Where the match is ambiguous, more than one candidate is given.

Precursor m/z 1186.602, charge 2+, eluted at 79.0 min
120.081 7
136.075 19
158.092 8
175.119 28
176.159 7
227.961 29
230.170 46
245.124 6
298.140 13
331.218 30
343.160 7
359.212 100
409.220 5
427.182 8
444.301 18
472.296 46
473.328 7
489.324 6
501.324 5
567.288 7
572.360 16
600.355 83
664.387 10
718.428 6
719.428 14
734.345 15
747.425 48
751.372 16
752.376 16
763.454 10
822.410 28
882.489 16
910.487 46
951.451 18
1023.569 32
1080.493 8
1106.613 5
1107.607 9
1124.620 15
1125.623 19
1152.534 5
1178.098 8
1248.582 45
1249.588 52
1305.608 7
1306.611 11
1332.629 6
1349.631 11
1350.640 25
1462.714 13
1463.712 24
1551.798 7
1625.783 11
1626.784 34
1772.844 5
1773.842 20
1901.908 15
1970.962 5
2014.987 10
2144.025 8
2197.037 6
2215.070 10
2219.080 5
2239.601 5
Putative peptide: [TMT6plex]-EIQFYLTPAEEAPSGTFSR
Estimated confidence: 0.99
Chemical formula: C105[13C]4H163N24[15N]O34
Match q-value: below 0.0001
From protein: Rho GDP-dissociation inhibitor 3 (RhoGDI, Q9VW59)
Protein positions: 152-170
Identified fragments: 175.119 = y1 | 409.220 = y3 | 567.288 = y5 | 751.372 = y7 | 822.410 = y8 | 951.451 = y9 | 1080.493 = y10 | 1248.582 = y12 | 1349.631 = y13 | 1462.714 = y14 | 1625.783 = y15 | 1772.844 = y16 | 359.212 = b1 | 472.296 = b2 | 600.355 = b3 | 747.425 = b4 | 910.487 = b5 | 1023.569 = b6 | 1124.620 = b7 | 158.092 = y1-NH3 | 245.124 = y2-NH3 | 734.345 = y7-NH3 | 1106.613 = b7-H2O | 331.218 = a1 | 444.301 = a2 | 572.360 = a3 | 719.428 = a4 | 882.489 = a5 | 298.140 = internal PAE | 343.160 = internal PSGT | 427.182 = internal PAEE | 120.081 = imm. F | 136.075 = imm. Y | 230.170 = whole tag | 1125.623 = b7 M+1 | 1249.588 = y12 M+1

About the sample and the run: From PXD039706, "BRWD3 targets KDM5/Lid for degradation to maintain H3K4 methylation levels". Source organism: Drosophila melanogaster. The sample: material: embryos; time: 18-24 h after egg laying; extract: anti-HA immunoprecipitation; mixed conditions: BRWD3-HA IP and Oregon-R control IP, 3 replicates each. Proteins were subjected to digestion with trypsin. Fragmentation was carried out by HCD, with Orbitrap Fusion as the instrument.